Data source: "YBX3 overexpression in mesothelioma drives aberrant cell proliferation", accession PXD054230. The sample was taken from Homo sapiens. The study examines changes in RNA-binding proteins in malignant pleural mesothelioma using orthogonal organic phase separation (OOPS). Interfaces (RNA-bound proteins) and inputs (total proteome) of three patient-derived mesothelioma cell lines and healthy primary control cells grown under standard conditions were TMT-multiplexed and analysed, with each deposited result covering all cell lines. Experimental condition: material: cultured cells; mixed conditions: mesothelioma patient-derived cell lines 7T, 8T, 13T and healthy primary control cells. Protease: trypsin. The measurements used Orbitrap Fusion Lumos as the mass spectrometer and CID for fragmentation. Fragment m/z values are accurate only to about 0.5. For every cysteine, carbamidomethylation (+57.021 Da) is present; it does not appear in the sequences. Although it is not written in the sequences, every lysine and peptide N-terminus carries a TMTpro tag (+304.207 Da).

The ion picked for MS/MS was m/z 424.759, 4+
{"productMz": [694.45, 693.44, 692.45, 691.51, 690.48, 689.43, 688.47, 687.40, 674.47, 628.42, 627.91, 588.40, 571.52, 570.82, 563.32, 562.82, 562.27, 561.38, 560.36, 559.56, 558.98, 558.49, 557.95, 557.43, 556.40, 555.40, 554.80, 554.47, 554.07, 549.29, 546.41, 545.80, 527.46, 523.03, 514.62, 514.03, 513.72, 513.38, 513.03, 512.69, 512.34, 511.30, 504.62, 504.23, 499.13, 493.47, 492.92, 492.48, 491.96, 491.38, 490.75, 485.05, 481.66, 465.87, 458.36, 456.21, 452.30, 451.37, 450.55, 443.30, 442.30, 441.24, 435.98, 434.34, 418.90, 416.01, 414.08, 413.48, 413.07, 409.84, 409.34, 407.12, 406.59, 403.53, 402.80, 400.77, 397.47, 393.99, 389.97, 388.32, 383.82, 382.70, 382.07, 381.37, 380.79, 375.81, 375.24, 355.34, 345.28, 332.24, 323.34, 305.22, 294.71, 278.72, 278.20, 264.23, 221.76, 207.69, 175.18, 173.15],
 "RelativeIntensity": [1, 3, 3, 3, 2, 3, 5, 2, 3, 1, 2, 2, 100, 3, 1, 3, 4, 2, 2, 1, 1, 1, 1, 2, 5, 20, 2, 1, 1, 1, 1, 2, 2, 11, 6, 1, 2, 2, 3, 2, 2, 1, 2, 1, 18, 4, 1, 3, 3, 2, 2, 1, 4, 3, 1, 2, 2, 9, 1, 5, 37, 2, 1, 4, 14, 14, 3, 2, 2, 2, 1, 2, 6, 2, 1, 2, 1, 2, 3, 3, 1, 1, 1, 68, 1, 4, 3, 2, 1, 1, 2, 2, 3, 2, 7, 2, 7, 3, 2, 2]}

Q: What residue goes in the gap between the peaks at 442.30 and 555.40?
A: The two peaks differ by 113.10; this matches leucine or isoleucine (L/I), residue mass 113.08.

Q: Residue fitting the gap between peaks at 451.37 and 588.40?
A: The peaks are 137.03 apart, matching histidine (H) with residue mass 137.06.

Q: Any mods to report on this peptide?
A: No.

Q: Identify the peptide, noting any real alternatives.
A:
1. HLPNLQTHK 0.99

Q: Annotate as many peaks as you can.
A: 451.37 y1 +K; 588.40 y2 +H; 523.03 y6++; 571.52 y7++ +P; 381.37 y7+++; 418.90 y8+++ +L; 442.30 b1 +H; 555.40 b2 +L; 416.01 b8+++; 443.30 b1 13C; 452.30 y1 13C; 556.40 b2 13C